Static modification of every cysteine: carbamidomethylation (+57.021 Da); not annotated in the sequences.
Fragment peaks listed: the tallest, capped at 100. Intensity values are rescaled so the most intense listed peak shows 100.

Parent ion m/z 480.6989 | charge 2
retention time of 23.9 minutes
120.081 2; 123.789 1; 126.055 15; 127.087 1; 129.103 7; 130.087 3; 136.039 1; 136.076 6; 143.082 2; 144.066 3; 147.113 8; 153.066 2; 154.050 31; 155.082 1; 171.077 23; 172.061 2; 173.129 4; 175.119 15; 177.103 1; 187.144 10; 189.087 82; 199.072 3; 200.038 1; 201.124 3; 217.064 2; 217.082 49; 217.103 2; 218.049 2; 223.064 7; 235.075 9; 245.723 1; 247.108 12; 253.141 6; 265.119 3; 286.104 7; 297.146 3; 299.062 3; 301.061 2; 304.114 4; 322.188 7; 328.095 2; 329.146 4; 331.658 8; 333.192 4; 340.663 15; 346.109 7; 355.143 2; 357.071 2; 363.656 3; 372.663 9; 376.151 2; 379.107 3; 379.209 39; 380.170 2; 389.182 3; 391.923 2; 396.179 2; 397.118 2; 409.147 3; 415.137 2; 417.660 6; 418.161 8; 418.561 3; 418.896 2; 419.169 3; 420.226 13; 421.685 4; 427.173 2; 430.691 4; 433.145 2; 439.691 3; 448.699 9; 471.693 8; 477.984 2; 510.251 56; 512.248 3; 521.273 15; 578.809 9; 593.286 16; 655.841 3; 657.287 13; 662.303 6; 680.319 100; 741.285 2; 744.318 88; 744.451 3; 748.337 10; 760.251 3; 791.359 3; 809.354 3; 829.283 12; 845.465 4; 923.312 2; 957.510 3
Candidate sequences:
- SESM(+15.99)MGFR [firm]
Mods: oxidation on M4; Chemical formula: C38H61N11O14S2; Explained intensity: 61%; Cleavages seen: 6 of 7; Protein: Dystrobrevin alpha (DTNA, Q9Y4J8); Location: 248-255; Neutral mass: 959.383 Da; Order not fixed by the main ion series: S1-E2
Identified fragments: 120.081 -> immonium F, 175.119 -> y_1, 189.087 -> a_2, 199.072 -> b_2-H2O, 217.064 -> internal SM(+15.99)-H2O, 217.082 -> b_2, 235.075 -> internal SM(+15.99), 286.104 -> b_3-H2O, 297.146 -> y_5-CH4SO++, 304.114 -> b_3, 322.188 -> y_2, 329.146 -> y_5++, 340.663 -> y_6-CH4SO++, 363.656 -> y_6-H2O++, 372.663 -> y_6++, 379.209 -> y_3, 448.699 -> precursor-CH4SO++, 471.693 -> precursor-H2O++, 510.251 -> y_4, 593.286 -> y_5-CH4SO, 657.287 -> y_5, 680.319 -> y_6-CH4SO, 744.318 -> y_6

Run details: The sample analysed here came from Homo sapiens. Ions fragmented via HCD.